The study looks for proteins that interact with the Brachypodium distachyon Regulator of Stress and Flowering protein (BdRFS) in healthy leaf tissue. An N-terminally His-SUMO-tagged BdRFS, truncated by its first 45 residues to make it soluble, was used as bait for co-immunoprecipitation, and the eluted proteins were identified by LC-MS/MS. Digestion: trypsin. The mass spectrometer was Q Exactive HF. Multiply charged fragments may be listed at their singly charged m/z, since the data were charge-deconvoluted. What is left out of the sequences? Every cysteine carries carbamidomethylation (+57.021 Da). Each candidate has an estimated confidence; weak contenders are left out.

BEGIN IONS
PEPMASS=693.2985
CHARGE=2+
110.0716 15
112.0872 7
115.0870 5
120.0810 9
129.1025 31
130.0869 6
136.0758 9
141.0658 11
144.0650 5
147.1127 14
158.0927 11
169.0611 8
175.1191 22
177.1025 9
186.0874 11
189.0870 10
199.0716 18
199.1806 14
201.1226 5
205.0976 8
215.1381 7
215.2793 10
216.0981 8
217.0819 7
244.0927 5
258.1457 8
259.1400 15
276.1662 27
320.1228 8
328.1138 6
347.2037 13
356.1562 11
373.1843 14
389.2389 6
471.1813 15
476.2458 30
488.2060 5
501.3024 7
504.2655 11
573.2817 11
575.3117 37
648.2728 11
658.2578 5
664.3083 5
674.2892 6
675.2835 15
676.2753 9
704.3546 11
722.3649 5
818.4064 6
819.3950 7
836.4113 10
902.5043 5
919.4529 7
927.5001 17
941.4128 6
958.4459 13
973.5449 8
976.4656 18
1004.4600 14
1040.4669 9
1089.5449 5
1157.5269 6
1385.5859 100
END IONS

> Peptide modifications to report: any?
Yes: oxidation on M5.

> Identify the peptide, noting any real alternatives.
1. DTEGM(+15.99)NFADIEK, probability 99%

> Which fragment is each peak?
| m/z | ion |
|---|---|
| 120.08 | imm. F |
| 129.10 | y1-H2O |
| 130.09 | y1-NH3 |
| 147.11 | y1 |
| 189.09 | a2 |
| 199.07 | b2-H2O |
| 217.08 | b2 |
| 258.15 | y2-H2O |
| 328.11 | b3-H2O |
| 389.24 | y3 |
| 504.27 | y4 |
| 704.35 | y6-H2O |
| 722.36 | y6 |
| 818.41 | y7-H2O |
| 819.40 | y7-NH3 |
| 836.41 | y7 |
| 919.45 | y8-CH4SO |
| 976.47 | y9-CH4SO |
| 1040.47 | y9 |
| 1385.59 | precursor |

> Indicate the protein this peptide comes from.
dihydrolipoyllysine-residue succinyltransferase (LOC100824660, I1GQ82), residues 319 to 330.

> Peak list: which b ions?
b2.